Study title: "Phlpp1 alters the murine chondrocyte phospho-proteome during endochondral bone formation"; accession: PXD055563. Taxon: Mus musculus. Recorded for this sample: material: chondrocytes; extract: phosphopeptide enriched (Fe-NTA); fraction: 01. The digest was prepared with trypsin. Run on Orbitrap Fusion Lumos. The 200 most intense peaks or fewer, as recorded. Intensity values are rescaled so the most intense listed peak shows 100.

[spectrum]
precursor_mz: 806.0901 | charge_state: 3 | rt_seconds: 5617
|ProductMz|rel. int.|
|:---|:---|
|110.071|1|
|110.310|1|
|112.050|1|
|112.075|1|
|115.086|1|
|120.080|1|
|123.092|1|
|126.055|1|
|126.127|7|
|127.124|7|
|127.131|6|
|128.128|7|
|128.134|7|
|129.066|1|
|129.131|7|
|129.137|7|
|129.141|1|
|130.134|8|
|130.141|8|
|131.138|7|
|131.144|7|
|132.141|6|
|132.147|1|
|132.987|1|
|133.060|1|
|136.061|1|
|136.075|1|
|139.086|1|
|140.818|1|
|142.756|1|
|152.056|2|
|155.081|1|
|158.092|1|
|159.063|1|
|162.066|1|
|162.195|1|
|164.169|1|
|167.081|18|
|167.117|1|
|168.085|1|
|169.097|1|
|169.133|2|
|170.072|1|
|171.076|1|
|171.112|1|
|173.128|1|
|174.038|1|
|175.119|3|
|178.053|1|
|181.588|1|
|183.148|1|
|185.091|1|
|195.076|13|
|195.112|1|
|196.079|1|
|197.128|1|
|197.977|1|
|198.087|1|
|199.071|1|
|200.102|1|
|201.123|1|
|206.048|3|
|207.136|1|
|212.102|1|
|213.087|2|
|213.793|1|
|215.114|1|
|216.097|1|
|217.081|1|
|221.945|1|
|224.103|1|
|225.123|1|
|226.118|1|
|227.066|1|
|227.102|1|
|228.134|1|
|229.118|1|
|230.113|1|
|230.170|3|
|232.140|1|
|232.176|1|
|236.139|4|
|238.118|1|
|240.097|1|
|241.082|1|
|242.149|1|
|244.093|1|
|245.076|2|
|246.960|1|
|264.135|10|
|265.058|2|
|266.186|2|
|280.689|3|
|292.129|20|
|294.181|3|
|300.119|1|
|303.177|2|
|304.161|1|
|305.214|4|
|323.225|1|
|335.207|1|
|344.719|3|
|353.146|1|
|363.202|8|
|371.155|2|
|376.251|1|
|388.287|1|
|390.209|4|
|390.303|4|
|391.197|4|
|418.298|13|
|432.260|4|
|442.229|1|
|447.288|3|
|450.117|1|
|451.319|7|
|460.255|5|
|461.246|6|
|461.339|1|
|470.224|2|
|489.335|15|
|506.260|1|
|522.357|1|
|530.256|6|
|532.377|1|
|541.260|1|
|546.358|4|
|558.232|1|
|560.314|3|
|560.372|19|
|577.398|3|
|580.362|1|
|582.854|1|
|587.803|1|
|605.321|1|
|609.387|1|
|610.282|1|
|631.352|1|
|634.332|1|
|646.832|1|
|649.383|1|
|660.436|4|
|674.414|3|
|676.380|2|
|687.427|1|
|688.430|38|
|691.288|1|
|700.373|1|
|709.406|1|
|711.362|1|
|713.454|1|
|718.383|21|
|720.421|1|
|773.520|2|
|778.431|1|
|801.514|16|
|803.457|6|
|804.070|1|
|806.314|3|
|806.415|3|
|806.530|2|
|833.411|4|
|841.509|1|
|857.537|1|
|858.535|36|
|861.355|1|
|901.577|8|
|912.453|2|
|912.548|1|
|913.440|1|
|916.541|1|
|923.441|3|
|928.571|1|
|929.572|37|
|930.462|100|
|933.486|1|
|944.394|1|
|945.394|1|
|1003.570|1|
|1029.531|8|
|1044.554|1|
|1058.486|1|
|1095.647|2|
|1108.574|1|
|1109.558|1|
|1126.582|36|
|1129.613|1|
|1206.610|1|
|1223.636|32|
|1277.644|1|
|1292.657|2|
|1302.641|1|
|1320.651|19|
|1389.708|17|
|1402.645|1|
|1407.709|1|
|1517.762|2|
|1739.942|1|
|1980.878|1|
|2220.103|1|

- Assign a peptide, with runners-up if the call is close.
  (tmtpro)-LAAQLGAPS(ph)PPVPDSAVASAGR (0.99)

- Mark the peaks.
  y1: 175.119
y2: 232.140
y3: 303.177
y4: 390.209
y5: 461.246
y6: 560.314
y7: 631.352
y8: 718.383
y9: 833.411
y10: 930.462
y11: 1029.531
y12: 1126.582
y13: 1223.636
b1: 418.298
b2: 489.335
b3: 560.372
b4: 688.430
b5: 801.514
b6: 858.535
b7: 929.572
y1-NH3: 158.092
y2-NH3: 215.114
y8-H2O: 700.373
y10-H2O: 912.453
y10-NH3: 913.440
y11-H2O++: 506.260
y12-H2O: 1108.574
y12-NH3: 1109.558
y13-NH3: 1206.610
y14-H3PO4: 1292.657
y14-H3PO4++: 646.832
y15-H3PO4: 1389.708
y17-H3PO4: 1517.762
b6-NH3: 841.509
b7-NH3: 912.548
b9-H3PO4: 1095.647
a1: 390.303
a2: 461.339
a3: 532.377
a4: 660.436
a5: 773.520
a7: 901.577
int GA: 129.066
int PP-CO: 167.117
int AP: 169.097
int PV-CO: 169.133
int LG: 171.112
int PD-CO: 185.091
int PP: 195.112
int PV: 197.128
int SAG-H2O: 198.087
int AQ: 200.102
int ASA-H2O: 212.102
int PD: 213.087
int SAG: 216.097
int GAP: 226.118
int ASA: 230.113
int QL: 242.149
int PS(ph): 265.058
int PPV: 294.181
int PDS: 300.119
int PDSA: 371.155
int PDSAV: 470.224
int PDSAVA: 541.260
int PS(ph)PPV: 558.232
tag ion: 305.214
tag reporter: 126.127
tag reporter: 127.124
tag reporter: 127.131
tag reporter: 128.128
tag reporter: 128.134
tag reporter: 129.131
tag reporter: 129.137
tag reporter: 129.141
tag reporter: 130.134
tag reporter: 130.141
tag reporter: 131.138
tag reporter: 131.144
tag reporter: 132.141
tag reporter: 132.147

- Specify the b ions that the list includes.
  b1, b2, b3, b4, b5, b6 and b7.

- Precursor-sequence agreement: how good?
  The m/z calculates to 806.0901, so the error is 0.0 ppm.

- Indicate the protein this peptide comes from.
  tRNA endonuclease ANKZF1 (Ankzf1, Q80UU1), residues 688 to 709.